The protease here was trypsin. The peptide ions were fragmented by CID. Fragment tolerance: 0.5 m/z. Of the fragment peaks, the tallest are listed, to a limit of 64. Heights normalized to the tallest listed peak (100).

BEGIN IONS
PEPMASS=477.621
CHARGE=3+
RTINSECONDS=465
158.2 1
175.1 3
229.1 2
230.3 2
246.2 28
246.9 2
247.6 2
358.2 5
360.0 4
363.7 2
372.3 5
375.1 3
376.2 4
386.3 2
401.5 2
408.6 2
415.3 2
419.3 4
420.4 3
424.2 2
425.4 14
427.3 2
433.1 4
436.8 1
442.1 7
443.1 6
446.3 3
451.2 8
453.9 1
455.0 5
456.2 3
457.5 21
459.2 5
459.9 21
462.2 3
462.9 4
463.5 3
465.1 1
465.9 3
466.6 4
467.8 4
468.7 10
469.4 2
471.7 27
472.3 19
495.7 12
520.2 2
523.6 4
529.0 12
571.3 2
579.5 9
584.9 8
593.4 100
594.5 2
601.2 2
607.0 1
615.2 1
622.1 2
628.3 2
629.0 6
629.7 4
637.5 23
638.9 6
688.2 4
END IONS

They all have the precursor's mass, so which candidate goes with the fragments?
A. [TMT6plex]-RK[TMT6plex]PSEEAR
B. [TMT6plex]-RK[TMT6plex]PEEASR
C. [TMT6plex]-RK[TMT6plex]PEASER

Choice A, [TMT6plex]-RK[TMT6plex]PSEEAR.

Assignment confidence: very high
Peaks accounted for: 175.1: y(1); 246.2: y(2); 375.1: y(3); 386.3: b(1); 471.7: precursor-H2O^3; 529.0: b(5)^2; 593.4: b(6)^2; 688.2: y(6)